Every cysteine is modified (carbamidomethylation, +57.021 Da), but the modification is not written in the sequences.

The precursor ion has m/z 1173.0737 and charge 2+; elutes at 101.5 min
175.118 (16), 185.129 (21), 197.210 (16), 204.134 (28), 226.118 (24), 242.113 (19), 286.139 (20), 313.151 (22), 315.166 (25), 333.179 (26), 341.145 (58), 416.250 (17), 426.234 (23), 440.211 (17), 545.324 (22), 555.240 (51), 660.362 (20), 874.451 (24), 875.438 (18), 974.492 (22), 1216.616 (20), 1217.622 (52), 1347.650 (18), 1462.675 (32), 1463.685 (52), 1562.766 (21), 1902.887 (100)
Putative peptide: ALTGTPQDVDMGWVDVDLVEGK
Est. probability: 90%
Chemical formula: C102H161N25O36S
Backbone bonds with an ion: 9 of 21
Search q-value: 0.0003
Observed mass: 2344.133 Da
Residues the ladder does not order: A1-L2, T3-V9, G12-V14, D15-V16, L18-V19, G21-K22
Peak identities: 341.145 is int(PQD), 1463.685 is y13 iso1, 555.240 is int(PQDVD), 1462.675 is y13, 204.134 is y2, 333.179 is y3, 315.166 is y3-H2O, 874.451 is y8, 426.234 is b5-H2O, 545.324 is y5, 185.129 is b2, 1216.616 is y11, 286.139 is int(VEG), 660.362 is y6, 1347.650 is y12, 440.211 is int(PQDV)

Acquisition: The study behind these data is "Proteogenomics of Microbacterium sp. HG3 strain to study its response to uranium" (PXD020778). The analysed material came from Microbacterium sp. Experimental condition: strain: HG3. The proteins had been digested by trypsin. The mass spectrometer was Q Exactive HF.